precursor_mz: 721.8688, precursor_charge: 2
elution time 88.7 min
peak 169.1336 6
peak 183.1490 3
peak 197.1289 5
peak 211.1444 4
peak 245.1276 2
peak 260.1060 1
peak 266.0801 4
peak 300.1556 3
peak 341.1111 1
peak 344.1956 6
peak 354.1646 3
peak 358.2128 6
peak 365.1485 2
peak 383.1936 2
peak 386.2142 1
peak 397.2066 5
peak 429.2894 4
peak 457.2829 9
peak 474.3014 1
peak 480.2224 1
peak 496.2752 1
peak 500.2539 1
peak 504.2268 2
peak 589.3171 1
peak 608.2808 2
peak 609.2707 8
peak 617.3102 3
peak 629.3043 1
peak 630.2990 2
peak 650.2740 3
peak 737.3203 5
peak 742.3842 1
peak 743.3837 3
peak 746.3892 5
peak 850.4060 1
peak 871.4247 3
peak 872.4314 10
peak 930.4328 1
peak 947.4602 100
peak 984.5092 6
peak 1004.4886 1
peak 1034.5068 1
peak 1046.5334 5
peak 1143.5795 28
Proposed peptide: ADLPVPLEQSMSR
Certainty: 0.99
Modifications: none
Calculated mass: 1441.7235 Da
Mass error: -0.3 ppm
Explained intensity: 65%
Neutral mass: 1441.723 Da
Assigned peaks:
m/z 480.2224: y4+
m/z 608.2808: y5+
m/z 737.3203: y6+
m/z 850.4060: y7+
m/z 947.4602: y8+
m/z 1046.5334: y9+
m/z 1143.5795: y10+
m/z 300.1556: b3+
m/z 397.2066: b4+
m/z 496.2752: b5+
m/z 930.4328: y8-NH3+
m/z 169.1336: int PV-CO
m/z 183.1490: int LP-CO
m/z 197.1289: int PV
m/z 211.1444: int LP

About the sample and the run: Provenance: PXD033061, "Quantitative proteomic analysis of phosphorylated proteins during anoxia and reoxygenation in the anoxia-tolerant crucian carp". The sample comes from Carassius carassius. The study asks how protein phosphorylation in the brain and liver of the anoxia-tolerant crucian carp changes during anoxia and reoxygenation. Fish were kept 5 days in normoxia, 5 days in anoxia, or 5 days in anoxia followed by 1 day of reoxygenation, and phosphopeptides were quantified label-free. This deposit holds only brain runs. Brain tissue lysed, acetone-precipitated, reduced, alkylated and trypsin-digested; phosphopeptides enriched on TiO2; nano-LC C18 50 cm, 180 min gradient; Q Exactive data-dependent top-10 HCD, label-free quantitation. The sample: material: brain; extract: phosphopeptides (TiO2 enrichment). Digested with trypsin. For these measurements the instrument was Q Exactive.